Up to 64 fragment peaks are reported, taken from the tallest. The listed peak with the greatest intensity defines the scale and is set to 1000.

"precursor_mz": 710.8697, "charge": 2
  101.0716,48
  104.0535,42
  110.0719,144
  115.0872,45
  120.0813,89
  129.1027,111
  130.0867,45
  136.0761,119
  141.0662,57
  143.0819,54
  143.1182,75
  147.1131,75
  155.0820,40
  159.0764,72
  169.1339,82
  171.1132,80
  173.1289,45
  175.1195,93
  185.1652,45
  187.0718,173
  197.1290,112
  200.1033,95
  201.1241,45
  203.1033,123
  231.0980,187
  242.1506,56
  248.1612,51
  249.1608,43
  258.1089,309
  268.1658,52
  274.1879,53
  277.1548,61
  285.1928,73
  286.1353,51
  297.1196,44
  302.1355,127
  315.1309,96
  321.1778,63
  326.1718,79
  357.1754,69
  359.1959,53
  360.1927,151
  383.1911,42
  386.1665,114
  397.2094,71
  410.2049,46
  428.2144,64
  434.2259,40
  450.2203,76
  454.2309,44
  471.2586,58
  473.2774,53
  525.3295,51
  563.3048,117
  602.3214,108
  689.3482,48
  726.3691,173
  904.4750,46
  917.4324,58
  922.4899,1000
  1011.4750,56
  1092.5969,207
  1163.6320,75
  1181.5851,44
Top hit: ADAAGLPVYLESSK (99%)
Modified residues: none
Elemental formula: C63H101N15O22
Theoretical neutral mass: 1419.7246 Da
Precursor mass error: +0.2 ppm
Intensity explained: 65%
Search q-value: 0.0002
Protein: Acetyltransferase (GNAT) family protein (SRIMR7_01950, A0ABY3YSF8)
Neutral mass: 1419.725 Da
Residues the ladder does not order: A1-D2, P7-V8
Peak identities: 115.0872 int. AA-CO, 129.1027 y1-H2O, 130.0867 y1-NH3, 136.0761 imm Y, 143.0819 int. AA, 143.1182 int. GL-CO, 147.1131 y1, 159.0764 a2, 169.1339 int. PV-CO, 171.1132 int. GL, 187.0718 b2, 197.1290 int. PV, 200.1033 int. AAG, 242.1506 int. AGL, 249.1608 int. YL-CO, 258.1089 b3, 268.1658 int. GLP, 277.1548 int. YL, 315.1309 int. DAAG, 321.1778 y3, 360.1927 int. PVY, 386.1665 b5, 450.2203 y4, 473.2774 int. LPVY, 563.3048 y5, 602.3214 int. PVYLE, 689.3482 int. PVYLES, 726.3691 y6, 904.4750 y8-H2O, 922.4899 y8, 1092.5969 y10, 1163.6320 y11

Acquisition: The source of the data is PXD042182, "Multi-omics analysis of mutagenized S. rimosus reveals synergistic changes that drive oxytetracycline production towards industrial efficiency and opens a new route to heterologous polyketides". Organism of origin: Streptomyces rimosus subsp. rimosus. Recorded for this sample: material: cells. Peptides were generated by digestion with trypsin. The spectra were recorded on Q Exactive HF. Processing: isotope clusters collapsed and converted to charge 1; other peaks left as measured.